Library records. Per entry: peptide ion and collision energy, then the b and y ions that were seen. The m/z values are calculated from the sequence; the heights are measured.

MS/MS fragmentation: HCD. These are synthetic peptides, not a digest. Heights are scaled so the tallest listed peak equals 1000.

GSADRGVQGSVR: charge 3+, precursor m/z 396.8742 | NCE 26
[522.7809 1000] <y10++>,
[418.2408 325] <y4>,
[487.2623 280] <y9++>,
[546.2994 145] <y5>,
[145.0608 97] <b2>,
[643.3158 97] <b7>,
[429.7488 83] <y8++>,
[175.1190 72] <y1>,
[361.2194 38] <y3>,
[566.2969 34] <y11++>,
[544.2474 30] <b6>,
[702.3893 22] <y7>,
[274.1874 22] <y2>,
[273.6534 20] <y5++>,
[181.1133 12] <y3++>,
[771.3744 7] <b8>,
[322.1616 5] <b7++>

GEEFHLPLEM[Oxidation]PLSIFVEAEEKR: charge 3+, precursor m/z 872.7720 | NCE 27
[1007.5156 1000] <y8>,
[713.3253 920] <b6>,
[1207.6317 877] <y10>,
[952.4953 824] <y16++>,
[860.4472 712] <y7>,
[600.2737 622] <b10++>,
[761.3788 619] <y6>,
[1199.5402 598] <b10>,
[1417.7686 393] <y12>,
[1120.5997 387] <y9>,
[709.3879 361] <y12++>,
[1052.5048 307] <b9>,
[632.3362 285] <y5>,
[504.2614 275] <y8++>,
[175.1190 248] <y1>,
[1009.0374 215] <y17++>,
[561.2991 188] <y4>,
[923.4622 154] <b8>,
[705.3421 141] <b12++>,
[303.2139 140] <y2>,
[604.3195 139] <y10++>,
[316.1139 114] <b3>,
[560.8035 111] <y9++>,
[782.9056 109] <y13++>,
[526.7560 99] <b9++>,
[648.8001 96] <b11++>

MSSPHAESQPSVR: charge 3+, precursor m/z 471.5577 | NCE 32
[458.2722 1000] <y4>,
[873.4424 856] <y8>,
[505.7543 821] <y9++>,
[554.2807 788] <y10++>,
[641.3127 513] <y12++>,
[802.4053 417] <y7>,
[673.3628 281] <y6>,
[175.1190 262] <y1>,
[229.6397 219] <y4++>,
[1010.5014 214] <y9>,
[361.2194 137] <y3>,
[219.0798 121] <b2>,
[597.7968 94] <y11++>,
[586.3307 67] <y5>,
[1107.5542 65] <y10>,
[827.3352 58] <b8>,
[955.3938 31] <b9>,
[740.3032 28] <b7>,
[274.1874 25] <y2>,
[540.2235 21] <b5>,
[611.2606 20] <b6>

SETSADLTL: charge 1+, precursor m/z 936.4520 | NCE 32
[591.2256 1000] <b6>,
[318.1296 810] <b3>,
[217.0819 764] <b2>,
[233.1496 340] <y2>,
[704.3098 260] <b7>,
[476.1987 242] <b5>,
[805.3574 190] <b8>,
[405.1616 171] <b4>,
[346.2336 52] <y3>,
[132.1019 32] <y1>

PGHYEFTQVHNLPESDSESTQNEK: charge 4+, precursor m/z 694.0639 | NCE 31
[706.3366 1000] <y6>,
[712.3413 979] <b12++>,
[655.7993 503] <b11++>,
[825.3890 443] <b14++>,
[619.3046 405] <y5>,
[926.4185 320] <b16++>,
[835.3792 255] <y7>,
[390.1983 214] <y3>,
[518.2569 205] <y4>,
[922.4113 179] <y8>,
[292.1404 132] <b3>,
[147.1128 116] <y1>,
[598.7778 113] <b10++>,
[969.9345 103] <b17++>,
[584.2463 102] <b5>,
[475.2299 95] <b12+++>,
[1423.6753 94] <b12>,
[1059.4894 91] <b9>,
[731.3148 79] <b6>,
[455.2037 71] <b4>,
[760.8677 69] <b13++>,
[276.1554 68] <y2>,
[646.9587 65] <b17+++>,
[960.4210 63] <b8>,
[155.0815 60] <b2>,
[868.9050 57] <b15++>,
[1037.4382 55] <y9>,
[1124.4702 53] <y10>,
[732.3284 49] <y13++>,
[353.6719 43] <y6++>,
[437.5353 42] <b11+++>,
[310.1559 36] <y5++>

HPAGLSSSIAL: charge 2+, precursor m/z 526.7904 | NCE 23
[850.4418 1000] <b9>,
[203.1390 757] <y2>,
[737.3577 587] <b8>,
[461.2431 516] <b10++>,
[921.4789 497] <b10>,
[425.7245 359] <b9++>,
[132.1019 267] <y1>,
[369.1825 118] <b8++>,
[476.2616 33] <b5>,
[316.2231 28] <y3>,
[563.2936 27] <b6>,
[235.1190 25] <b2>,
[690.4033 25] <y7>,
[650.3256 24] <b7>

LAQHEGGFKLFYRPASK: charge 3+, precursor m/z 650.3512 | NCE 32
[868.4676 1000] <y7>,
[818.9333 794] <y14++>,
[981.5516 625] <y8>,
[721.3992 532] <y6>,
[750.4039 376] <y13++>,
[840.3999 364] <b8>,
[685.8826 303] <y12++>,
[185.1284 226] <b2>,
[147.1128 201] <y1>,
[541.2931 197] <b10++>,
[579.2885 187] <b5>,
[402.2347 187] <y4>,
[918.4812 176] <y16++>,
[491.2794 159] <y8++>,
[882.9626 153] <y15++>,
[693.3315 137] <b7>,
[558.3358 130] <y5>,
[484.7511 126] <b9++>,
[968.4948 126] <b9>,
[450.2459 118] <b4>,
[234.1448 100] <y2>,
[313.1870 99] <b3>,
[434.7374 83] <y7++>,
[1370.7579 74] <y12>,
[555.3269 68] <y9++>,
[636.3100 64] <b6>,
[1109.6466 63] <y9>,
[901.9705 57] <b16++>,
[614.8273 48] <b11++>,
[1499.8005 47] <y13>,
[774.4095 45] <b13++>,
[628.8611 37] <y10++>,
[1313.7365 26] <y11>,
[657.3719 26] <y11++>

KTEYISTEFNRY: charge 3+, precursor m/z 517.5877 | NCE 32
[599.2936 1000] <y4>,
[522.2559 448] <b4>,
[728.3362 443] <y5>,
[452.2252 296] <y3>,
[829.3839 242] <y6>,
[635.3399 220] <b5>,
[916.4159 199] <y7>,
[722.3719 67] <b6>,
[359.1925 63] <b3>,
[823.4196 51] <b7>,
[338.1823 39] <y2>,
[952.4622 33] <b8>,
[182.0812 29] <y1>,
[300.1505 29] <y4++>,
[230.1499 28] <b2>,
[361.6896 21] <b6++>,
[415.1956 14] <y6++>,
[685.3409 10] <b11++>,
[318.1736 4] <b5++>

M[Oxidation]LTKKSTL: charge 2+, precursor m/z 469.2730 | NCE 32
[677.4192 1000] <y6>,
[261.1267 363] <b2>,
[448.2766 345] <y4>,
[132.1019 298] <y1>,
[576.3715 293] <y5>,
[403.7257 193] <b7++>,
[790.5033 148] <y7>,
[339.2133 139] <y6++>,
[395.7553 125] <y7++>,
[618.3643 119] <b5>,
[806.4440 100] <b7>,
[705.3964 86] <b6>

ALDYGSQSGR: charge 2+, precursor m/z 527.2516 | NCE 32
[869.3748 1000] <y8>,
[591.2845 681] <y6>,
[754.3478 548] <y7>,
[300.1554 297] <b3>,
[185.1284 292] <b2>,
[534.2631 157] <y5>,
[319.1725 66] <y3>,
[447.2310 53] <y4>,
[175.1190 34] <y1>,
[377.6776 28] <y7++>,
[232.1404 24] <y2>,
[982.4589 19] <y9>

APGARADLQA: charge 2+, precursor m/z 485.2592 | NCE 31
[639.3209 1000] <b7>,
[752.4050 913] <b8>,
[801.4213 690] <y8>,
[169.0972 231] <b2>,
[449.7407 229] <y9++>,
[320.1641 175] <b7++>,
[898.4741 161] <y9>,
[376.7061 160] <b8++>,
[880.4636 114] <b9>,
[440.7354 114] <b9++>,
[218.1135 101] <y2>,
[226.1186 75] <b3>,
[744.3999 61] <y7>,
[453.2568 51] <b5>,
[673.3628 34] <y6>,
[524.2939 27] <b6>,
[297.1557 15] <b4>,
[331.1976 13] <y3>

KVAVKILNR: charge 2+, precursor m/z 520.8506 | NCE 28
[813.5305 1000] <y7>,
[456.8031 506] <y8++>,
[643.4250 450] <y5>,
[175.1190 448] <y1>,
[407.2689 401] <y7++>,
[515.3300 330] <y4>,
[912.5989 283] <y8>,
[742.4934 254] <y6>,
[402.2459 153] <y3>,
[228.1707 102] <b2>,
[398.2762 79] <b4>,
[371.7503 63] <y6++>

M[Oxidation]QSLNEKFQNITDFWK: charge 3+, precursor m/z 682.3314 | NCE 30
[885.4465 1000] <y14++>,
[696.3351 566] <y5>,
[276.1013 472] <b2>,
[923.4622 368] <y7>,
[841.9305 361] <y13++>,
[480.2605 298] <y3>,
[785.3884 292] <y12++>,
[1198.5891 284] <y9>,
[147.1128 270] <y1>,
[333.1921 221] <y2>,
[663.8457 199] <y10++>,
[809.4192 188] <y6>,
[363.1333 162] <b3>,
[1051.5208 154] <y8>,
[595.2875 154] <y4>,
[728.3670 144] <y11++>,
[949.4758 102] <y15++>,
[719.3029 87] <b6>,
[994.4662 38] <b8>,
[526.2640 29] <y8++>,
[675.3295 27] <b11++>

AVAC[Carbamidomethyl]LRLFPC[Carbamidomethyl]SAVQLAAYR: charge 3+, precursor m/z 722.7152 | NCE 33
[998.5164 1000] <y17++>,
[721.3992 987] <y6>,
[931.5182 920] <b8>,
[593.3406 596] <y5>,
[480.2565 555] <y4>,
[171.1128 488] <b2>,
[820.4676 484] <y7>,
[978.5367 374] <y9>,
[409.2194 251] <y3>,
[1235.6201 245] <y11>,
[784.4498 242] <b7>,
[962.9979 234] <y16++>,
[891.5047 220] <y8>,
[175.1190 205] <y1>,
[618.3137 200] <y11++>,
[1346.6708 135] <b12>,
[242.1499 130] <b3>,
[1138.5674 123] <y10>,
[671.3657 122] <b6>,
[882.9825 115] <y15++>,
[338.1823 113] <y2>,
[826.4405 87] <y14++>,
[1275.6337 64] <b11>,
[638.3205 60] <b11++>,
[1445.7391 57] <b13>,
[514.7891 54] <b9++>,
[594.8044 46] <b10++>,
[466.2628 43] <b8++>,
[673.8391 37] <b12++>,
[787.4025 31] <b14++>,
[410.7374 30] <y7++>,
[1188.6017 30] <b10>,
[336.1865 25] <b6++>,
[361.2032 25] <y6++>,
[996.5133 24] <b18++>,
[1382.6885 20] <y12>,
[691.8479 17] <y12++>,
[392.7285 16] <b7++>